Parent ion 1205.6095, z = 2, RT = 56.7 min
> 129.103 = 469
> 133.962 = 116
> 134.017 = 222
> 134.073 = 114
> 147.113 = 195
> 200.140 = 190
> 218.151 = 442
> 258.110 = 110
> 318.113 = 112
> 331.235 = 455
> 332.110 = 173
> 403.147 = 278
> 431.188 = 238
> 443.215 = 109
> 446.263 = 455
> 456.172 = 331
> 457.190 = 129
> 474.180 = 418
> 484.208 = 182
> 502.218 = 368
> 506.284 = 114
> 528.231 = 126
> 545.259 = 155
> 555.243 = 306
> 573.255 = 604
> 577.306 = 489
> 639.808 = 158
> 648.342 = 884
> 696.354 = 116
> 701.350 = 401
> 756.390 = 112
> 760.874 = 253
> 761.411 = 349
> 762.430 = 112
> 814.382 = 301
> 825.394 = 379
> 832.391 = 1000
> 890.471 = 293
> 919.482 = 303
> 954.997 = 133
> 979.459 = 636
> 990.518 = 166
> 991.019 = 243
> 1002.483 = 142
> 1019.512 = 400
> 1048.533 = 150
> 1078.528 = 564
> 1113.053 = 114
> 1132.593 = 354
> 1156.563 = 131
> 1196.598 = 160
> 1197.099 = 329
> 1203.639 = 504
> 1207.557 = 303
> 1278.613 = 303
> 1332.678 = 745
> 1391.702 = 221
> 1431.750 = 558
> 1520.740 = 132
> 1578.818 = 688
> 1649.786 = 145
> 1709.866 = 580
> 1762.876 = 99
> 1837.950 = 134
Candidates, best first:
- VSEDAAKMFVEALEEIAMDIAK 99%
Formula: C105H172N24O36S2; Precursor error: +9.8 ppm; Backbone bonds with an ion: 18 of 21; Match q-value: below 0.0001; Source protein: Archaeal histone A (HMmA, Q6M085); Residues: 21-42; Observed mass: 2409.204 Da; Stretches of unproven order: V1-D4
Identified fragments:
832.391,b(8)
648.342,y(6)
1332.678,y(12)
1578.818,y(14)
979.459,b(9)
573.255,b(6)
1709.866,y(15)
1078.528,b(10)
1431.750,y(13)
1203.639,y(11)
577.306,y(5)
129.103,y(1)-H2O
446.263,y(4)
331.235,y(3)
218.151,y(2)
701.350,b(7)
1019.512,y(9)
825.394,b(15)++
502.218,b(5)
1132.593,y(10)
1197.099,parent-NH3++
555.243,b(6)-H2O
1278.613,b(12)
919.482,y(16)++
814.382,b(8)-H2O
890.471,y(8)
403.147,int. SEDA
760.874,b(14)++
991.019,y(18)++ isotope
1391.702,b(13)
147.113,y(1)
200.140,y(2)-H2O
484.208,b(5)-H2O
332.110,int. SED
990.518,y(18)++
1196.598,parent-H2O++
639.808,b(12)++
545.259,a(6)
1649.786,b(15)
1002.483,y(9)-NH3
1837.950,y(16)
954.997,y(17)++
1520.740,b(14)
696.354,b(13)++
506.284,int. KMFV
318.113,int. AMD
258.110,int. DAA
443.215,int. EALE
1762.876,b(16)

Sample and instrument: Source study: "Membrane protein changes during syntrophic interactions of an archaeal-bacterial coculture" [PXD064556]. Organisms in this study: Nitratidesulfovibrio vulgaris str. Hildenborough and Methanococcus maripaludis S2. Sample details: material: whole cells; medium: CCMA medium, anaerobic, 37 °C; time: stationary phase. Protease: trypsin. These are HCD spectra acquired on Orbitrap Exploris 480.